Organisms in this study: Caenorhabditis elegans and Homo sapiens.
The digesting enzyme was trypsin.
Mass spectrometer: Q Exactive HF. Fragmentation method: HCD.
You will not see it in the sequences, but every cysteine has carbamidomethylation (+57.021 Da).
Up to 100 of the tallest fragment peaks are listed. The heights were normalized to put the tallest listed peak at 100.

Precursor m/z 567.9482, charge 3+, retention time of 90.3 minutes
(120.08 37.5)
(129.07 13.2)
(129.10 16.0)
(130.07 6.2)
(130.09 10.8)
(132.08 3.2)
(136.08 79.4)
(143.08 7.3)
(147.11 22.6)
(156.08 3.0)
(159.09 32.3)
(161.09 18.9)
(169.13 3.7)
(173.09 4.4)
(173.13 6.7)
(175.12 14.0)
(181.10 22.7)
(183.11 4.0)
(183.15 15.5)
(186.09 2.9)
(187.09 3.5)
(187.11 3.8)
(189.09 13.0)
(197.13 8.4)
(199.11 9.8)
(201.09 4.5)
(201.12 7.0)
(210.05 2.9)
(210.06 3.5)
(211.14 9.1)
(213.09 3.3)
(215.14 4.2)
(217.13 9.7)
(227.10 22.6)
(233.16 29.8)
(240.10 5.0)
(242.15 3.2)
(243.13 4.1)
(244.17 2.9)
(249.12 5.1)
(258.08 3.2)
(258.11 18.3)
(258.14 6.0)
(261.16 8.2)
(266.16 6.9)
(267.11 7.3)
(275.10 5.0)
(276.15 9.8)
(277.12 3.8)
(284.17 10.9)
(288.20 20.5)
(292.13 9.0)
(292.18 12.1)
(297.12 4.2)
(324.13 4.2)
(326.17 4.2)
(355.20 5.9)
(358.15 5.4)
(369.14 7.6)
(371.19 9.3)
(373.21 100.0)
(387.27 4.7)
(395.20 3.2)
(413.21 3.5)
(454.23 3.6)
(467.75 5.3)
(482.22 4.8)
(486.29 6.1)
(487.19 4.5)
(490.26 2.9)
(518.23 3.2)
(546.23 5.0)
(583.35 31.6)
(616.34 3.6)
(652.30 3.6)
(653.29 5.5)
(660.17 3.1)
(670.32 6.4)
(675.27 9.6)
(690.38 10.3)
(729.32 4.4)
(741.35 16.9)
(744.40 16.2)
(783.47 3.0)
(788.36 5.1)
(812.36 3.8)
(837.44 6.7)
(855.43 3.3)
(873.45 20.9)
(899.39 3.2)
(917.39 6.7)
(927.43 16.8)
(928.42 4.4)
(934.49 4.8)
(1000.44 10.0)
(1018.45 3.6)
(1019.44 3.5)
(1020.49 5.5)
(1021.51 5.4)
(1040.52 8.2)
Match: YQGAEILWAQEEHK - very strong
Modifications: none
Formula: C77H112N20O24
Error: +4.1 ppm
Share of listed intensity explained: 29%
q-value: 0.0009
Order not shown by the fragments: Y1-Q2, G3-I6, Q10-E11
Assigned peaks: 129.10 -> y1-H2O | 130.09 -> y1-NH3 | 136.08 -> imm Y | 147.11 -> y1 | 159.09 -> imm W | 240.10 -> internal GAE-H2O | 258.11 -> internal GAE | 266.16 -> y2-H2O | 275.10 -> b2-NH3 | 284.17 -> y2 | 292.13 -> b2 | 371.19 -> internal GAEI | 395.20 -> y3-H2O | 413.21 -> y3 | 652.30 -> y5-H2O | 653.29 -> y5-NH3 | 670.32 -> y5 | 741.35 -> y6 | 927.43 -> y7 | 1040.52 -> y8